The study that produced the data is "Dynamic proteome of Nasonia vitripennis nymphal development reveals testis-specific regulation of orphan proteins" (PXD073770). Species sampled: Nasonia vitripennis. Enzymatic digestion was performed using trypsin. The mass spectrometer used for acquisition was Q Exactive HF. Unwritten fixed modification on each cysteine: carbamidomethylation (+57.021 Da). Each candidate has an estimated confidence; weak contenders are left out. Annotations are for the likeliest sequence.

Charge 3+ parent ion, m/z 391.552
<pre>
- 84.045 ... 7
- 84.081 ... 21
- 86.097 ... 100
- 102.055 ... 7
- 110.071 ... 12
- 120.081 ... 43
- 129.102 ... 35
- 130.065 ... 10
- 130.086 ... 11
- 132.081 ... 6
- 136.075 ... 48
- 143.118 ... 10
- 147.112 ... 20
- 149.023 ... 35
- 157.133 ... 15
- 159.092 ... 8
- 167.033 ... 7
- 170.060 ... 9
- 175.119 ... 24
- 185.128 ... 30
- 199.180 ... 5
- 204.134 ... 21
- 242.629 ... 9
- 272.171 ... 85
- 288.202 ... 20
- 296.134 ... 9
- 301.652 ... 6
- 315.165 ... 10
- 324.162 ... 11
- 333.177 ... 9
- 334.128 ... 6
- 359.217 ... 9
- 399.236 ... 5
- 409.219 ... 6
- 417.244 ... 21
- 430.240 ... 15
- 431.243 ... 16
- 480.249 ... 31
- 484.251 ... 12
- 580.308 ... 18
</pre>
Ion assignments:
  175.12 y1
  288.20 y2
  417.24 y3
  580.31 y4
  296.13 b3
  409.22 b4
  399.24 y3-H2O
  84.05 immonium E-H2O
  86.10 immonium L/I
  102.06 immonium E
  110.07 immonium H
  136.08 immonium Y
Peptide: TGHIALYELR
Chance of being right: 0.99
Modified residues: none; Chemical formula: C53H85N15O15; Theoretical neutral mass: 1171.6350 Da; Intensity explained: 36%; Cleavages seen: 6 of 9; Precursor neutral mass: 1171.634 Da